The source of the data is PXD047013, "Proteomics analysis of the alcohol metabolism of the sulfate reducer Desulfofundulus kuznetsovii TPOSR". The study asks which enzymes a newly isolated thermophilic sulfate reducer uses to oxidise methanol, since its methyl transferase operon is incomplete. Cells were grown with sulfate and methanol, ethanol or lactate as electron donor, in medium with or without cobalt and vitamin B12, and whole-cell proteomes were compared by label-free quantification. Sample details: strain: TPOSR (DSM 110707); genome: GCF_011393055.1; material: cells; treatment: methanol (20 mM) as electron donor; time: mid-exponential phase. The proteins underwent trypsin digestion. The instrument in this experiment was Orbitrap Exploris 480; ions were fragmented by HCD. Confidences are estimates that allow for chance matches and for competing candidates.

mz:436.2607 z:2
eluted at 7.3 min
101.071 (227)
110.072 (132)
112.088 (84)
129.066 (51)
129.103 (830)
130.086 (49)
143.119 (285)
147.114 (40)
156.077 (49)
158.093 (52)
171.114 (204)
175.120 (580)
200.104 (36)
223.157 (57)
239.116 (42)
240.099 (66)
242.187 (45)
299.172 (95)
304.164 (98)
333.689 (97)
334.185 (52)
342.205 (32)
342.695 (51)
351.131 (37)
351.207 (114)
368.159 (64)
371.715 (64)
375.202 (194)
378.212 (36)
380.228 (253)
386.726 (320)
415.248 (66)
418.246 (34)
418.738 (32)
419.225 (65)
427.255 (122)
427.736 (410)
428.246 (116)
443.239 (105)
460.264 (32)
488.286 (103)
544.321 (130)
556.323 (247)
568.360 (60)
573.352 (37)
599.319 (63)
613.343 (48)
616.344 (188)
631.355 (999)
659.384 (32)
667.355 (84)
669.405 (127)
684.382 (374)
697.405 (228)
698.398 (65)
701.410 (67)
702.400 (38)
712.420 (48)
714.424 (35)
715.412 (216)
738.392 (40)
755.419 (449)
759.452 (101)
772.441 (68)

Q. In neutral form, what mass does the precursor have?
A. Applying (m/z − 1.00728) × 2 yields 870.507 Da.

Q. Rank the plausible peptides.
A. {"VAQLRER": "99%"}

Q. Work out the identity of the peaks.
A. 101.071 -> immonium Q; 112.088 -> immonium R-NH3; 143.119 -> a2; 158.093 -> y1-NH3; 171.114 -> b2; 175.120 -> y1; 299.172 -> b3; 304.164 -> y2; 342.205 -> y5-H2O++; 342.695 -> y5-NH3++; 351.207 -> y5++; 378.212 -> y6-NH3++; 386.726 -> y6++; 427.255 -> p-H2O++; 443.239 -> y3-NH3; 460.264 -> y3; 556.323 -> y4-NH3; 568.360 -> b5; 573.352 -> y4; 669.405 -> a6; 684.382 -> y5-NH3; 697.405 -> b6; 701.410 -> y5; 755.419 -> y6-NH3; 772.441 -> y6

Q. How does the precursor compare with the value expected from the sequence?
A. theoretical_mz=436.2591; error=+3.8 ppm.